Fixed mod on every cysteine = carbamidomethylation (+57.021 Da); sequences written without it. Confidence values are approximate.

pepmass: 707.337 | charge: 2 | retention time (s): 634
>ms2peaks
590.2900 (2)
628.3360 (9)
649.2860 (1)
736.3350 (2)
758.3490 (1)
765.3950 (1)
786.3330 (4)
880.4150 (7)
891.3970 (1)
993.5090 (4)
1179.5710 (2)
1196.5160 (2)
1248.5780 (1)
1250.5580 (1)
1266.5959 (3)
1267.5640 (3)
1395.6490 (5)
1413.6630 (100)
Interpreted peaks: y6 628.3360; y7 +H 765.3950; y8 +D 880.4150; y9 +I 993.5090; y11 +GE 1179.5710; y11^2+ 590.2900; y12 +S 1266.5959; b6 649.2860; b7 +H 786.3330; b11 1196.5160; b12 +A 1267.5640; y12-H2O 1248.5780; b12-NH3 1250.5580; precursor 1413.6630
Top candidate: FSGEIDHPQNAAK
Certainty: 99%
PTMs: none
Calculated mass: 1412.6684 Da
Intensity explained: 94%
Cleavages seen: 8 of 12
Protein: Mitochondrial import receptor subunit TOM40 (PDIGIT_LOCUS5689, A0A9W4XPI5)
Protein positions: 326-338
Taxon: Periconia digitata
Specificity: one end was not made by the enzyme

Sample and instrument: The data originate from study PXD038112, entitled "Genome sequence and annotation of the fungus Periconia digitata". Species sampled: Periconia digitata. enzyme=trypsin. Instrument = timsTOF Pro.